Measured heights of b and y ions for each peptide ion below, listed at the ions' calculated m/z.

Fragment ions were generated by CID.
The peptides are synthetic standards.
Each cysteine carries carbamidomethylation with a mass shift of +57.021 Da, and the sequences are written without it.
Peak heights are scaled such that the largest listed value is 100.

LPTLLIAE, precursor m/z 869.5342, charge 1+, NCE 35
312.192=7 <b3>, 425.276=27 <b4>, 445.266=1 <y4>, 538.360=65 <b5>, 558.350=2 <y5>,
651.444=100 <b6>, 659.397=2 <y6>, 722.481=60 <b7>, 756.450=2 <y7>

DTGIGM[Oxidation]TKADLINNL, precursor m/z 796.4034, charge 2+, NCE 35
246.145=5 <y2>, 274.103=2 <b3>, 360.188=28 <y3>, 387.187=5 <b4>, 444.209=2 <b5>,
473.272=13 <y4>, 560.271=6 <b11++>, 586.356=10 <y5>, 591.244=7 <b6>, 616.813=21 <b12++>,
659.855=11 <y12++>, 673.835=24 <b13++>, 688.366=15 <y13++>, 692.292=6 <b7>, 701.383=9 <y6>,
730.856=82 <b14++>, 738.890=6 <y14++>, 772.420=8 <y7>, 820.387=6 <b8>, 891.424=13 <b9>,
900.515=6 <y8>, 1001.563=8 <y9>, 1006.451=16 <b10>, 1119.535=43 <b11>, 1148.598=4 <y10>,
1205.620=26 <y11>, 1232.619=100 <b12>, 1346.662=19 <b13>

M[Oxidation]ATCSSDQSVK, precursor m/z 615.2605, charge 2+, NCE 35
219.080=37 <b2>, 246.181=5 <y2>, 320.127=5 <b3>, 333.213=16 <y3>, 461.272=21 <y4>,
480.158=11 <b4>, 506.224=32 <y9++>, 567.190=16 <b5>, 576.299=32 <y5>, 663.331=32 <y6>,
750.363=42 <y7>, 769.249=11 <b7>, 910.393=74 <y8>, 984.340=5 <b9>, 1011.441=100 <y9>,
1082.478=21 <y10>, 1083.408=32 <b10>

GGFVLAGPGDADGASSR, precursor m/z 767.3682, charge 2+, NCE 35
262.119=4 <b3>, 349.183=3 <y3>, 361.187=6 <b4>, 420.220=1 <y4>, 474.271=10 <b5>,
477.242=6 <y5>, 495.218=1 <y11++>, 545.308=37 <b6>, 587.278=6 <y13++>, 592.269=4 <y6>,
602.330=28 <b7>, 636.813=5 <y14++>, 663.306=6 <y7>, 710.347=2 <y15++>, 738.857=2 <y16++>,
756.404=2 <b9>, 778.333=3 <y8>, 835.354=2 <y9>, 871.431=4 <b10>, 932.407=58 <y10>,
942.468=4 <b11>, 989.428=100 <y11>, 1057.495=5 <b12>, 1060.465=42 <y12>, 1173.549=14 <y13>,
1185.553=4 <b14>, 1272.618=3 <y14>

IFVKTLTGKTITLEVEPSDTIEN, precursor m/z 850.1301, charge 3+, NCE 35
262.103=1 <y2>, 601.879=3 <b11++>, 652.403=4 <b12++>, 702.455=2 <b6>, 708.945=10 <b13++>,
773.466=12 <b14++>, 775.347=25 <y7>, 803.503=4 <b7>, 823.000=48 <b15++>, 873.444=2 <y16++>,
887.522=100 <b16++>, 904.389=14 <y8>, 923.968=2 <y17++>, 936.048=2 <b17++>, 979.564=4 <b18++>,
980.510=2 <y18++>, 1003.458=3 <y9>, 1037.078=10 <b19++>, 1087.601=29 <b20++>, 1089.667=1 <b10>,
1132.500=5 <y10>, 1144.615=52 <y21++>, 1208.665=27 <b22++>, 1346.632=2 <y12>

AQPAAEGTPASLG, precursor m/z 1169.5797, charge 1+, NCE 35
439.230=2 <b5>, 444.245=16 <y5>, 545.293=5 <y6>, 568.273=9 <b6>, 602.314=6 <y7>,
625.294=3 <b7>, 726.342=54 <b8>, 731.357=8 <y8>, 802.394=13 <y9>, 823.394=3 <b9>,
873.431=2 <y10>, 894.432=18 <b10>, 970.484=100 <y11>, 981.464=28 <b11>, 1094.548=96 <b12>

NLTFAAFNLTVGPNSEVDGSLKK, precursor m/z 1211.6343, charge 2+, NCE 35
388.292=2 <y3>, 475.324=2 <y4>, 476.250=3 <b4>, 532.345=23 <y5>, 547.287=3 <b5>,
587.309=2 <y11++>, 615.820=2 <y12++>, 618.325=5 <b6>, 647.372=12 <y6>, 665.354=3 <y13++>,
715.878=2 <y14++>, 746.441=7 <y7>, 765.393=10 <b7>, 772.420=2 <y15++>, 829.441=3 <y16++>,
875.483=7 <y8>, 879.436=7 <b8>, 902.976=4 <y17++>, 938.494=12 <y18++>, 962.515=9 <y9>,
992.520=23 <b9>, 1047.547=12 <y20++>, 1076.558=15 <y10>, 1093.568=14 <b10>, 1098.071=12 <y21++>,
1138.582=26 <b22++>, 1154.613=14 <y22++>, 1173.611=31 <y11>, 1192.636=19 <b11>, 1230.632=100 <y12>,
1249.658=5 <b12>, 1329.701=32 <y13>, 1346.710=3 <b13>, 1430.749=35 <y14>, 1460.753=2 <b14>,
1543.833=16 <y15>, 1547.785=2 <b15>, 1657.875=25 <y16>, 1676.828=3 <b16>, 1775.896=2 <b17>,
1804.944=20 <y17>, 1875.981=13 <y18>, 1890.923=9 <b18>, 1947.018=3 <y19>, 1947.945=4 <b19>

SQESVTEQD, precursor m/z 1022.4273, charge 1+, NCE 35
492.194=15 <y4>, 531.241=13 <b5>, 591.262=10 <y5>, 632.289=8 <b6>, 678.294=7 <y6>,
761.331=44 <b7>, 807.337=3 <y7>, 889.390=100 <b8>

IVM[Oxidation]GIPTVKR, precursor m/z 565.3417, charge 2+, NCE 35
175.119=12 <y1>, 213.160=6 <b2>, 303.214=8 <y2>, 360.195=10 <b3>, 385.748=4 <y7++>,
402.282=23 <y3>, 417.217=17 <b4>, 459.266=42 <y8++>, 478.286=6 <b9++>, 503.330=12 <y4>,
508.800=21 <y9++>, 530.301=44 <b5>, 600.383=100 <y5>, 627.353=4 <b6>, 713.467=10 <y6>,
770.488=31 <y7>, 827.470=2 <b8>, 917.524=13 <y8>, 955.565=10 <b9>

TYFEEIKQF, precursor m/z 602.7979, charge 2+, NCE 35
265.118=41 <b2>, 294.145=20 <y2>, 412.187=12 <b3>, 422.240=56 <y3>, 456.229=2 <b7++>,
470.742=21 <y7++>, 520.258=33 <b8++>, 535.324=23 <y4>, 541.229=14 <b4>, 552.274=2 <y8++>,
664.366=20 <y5>, 670.272=18 <b5>, 783.356=54 <b6>, 793.409=29 <y6>, 911.451=36 <b7>,
940.477=100 <y7>, 1039.510=51 <b8>

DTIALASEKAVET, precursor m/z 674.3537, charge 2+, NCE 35
249.108=13 <y2>, 330.166=5 <b3>, 348.177=3 <y3>, 401.203=6 <b4>, 419.214=2 <y4>,
465.251=2 <b9++>, 474.256=2 <y9++>, 500.769=8 <b10++>, 509.774=2 <y10++>, 514.287=9 <b5>,
547.309=6 <y5>, 550.303=32 <b11++>, 566.316=5 <y11++>, 585.324=15 <b6>, 614.825=100 <b12++>,
616.840=15 <y12++>, 763.383=12 <y7>, 801.399=4 <b8>, 834.420=9 <y8>, 929.494=7 <b9>,
947.504=5 <y9>, 1000.531=29 <b10>, 1018.542=2 <y10>, 1099.599=86 <b11>, 1228.642=7 <b12>